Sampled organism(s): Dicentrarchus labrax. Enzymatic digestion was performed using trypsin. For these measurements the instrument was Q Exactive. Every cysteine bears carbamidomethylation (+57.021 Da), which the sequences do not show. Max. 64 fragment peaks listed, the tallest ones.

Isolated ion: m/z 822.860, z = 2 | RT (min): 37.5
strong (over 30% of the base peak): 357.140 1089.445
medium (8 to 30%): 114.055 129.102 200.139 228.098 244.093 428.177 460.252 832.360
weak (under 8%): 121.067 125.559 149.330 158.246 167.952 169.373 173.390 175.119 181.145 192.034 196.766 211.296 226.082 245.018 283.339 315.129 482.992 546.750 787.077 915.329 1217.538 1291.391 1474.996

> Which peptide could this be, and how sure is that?
  [Acetyl]-ANEAKPCPCDIGDR	0.99

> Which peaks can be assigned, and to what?
175.119 y1, 460.252 y4, 832.360 y7, 1089.445 y9, 1217.538 y10, 114.055 b1, 228.098 b2, 357.140 b3, 428.177 b4, 200.139 internal-AK, 226.082 internal-NE-H2O, 244.093 internal-NE, 315.129 internal-NEA

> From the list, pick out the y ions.
y1, y4, y7, y9 and y10.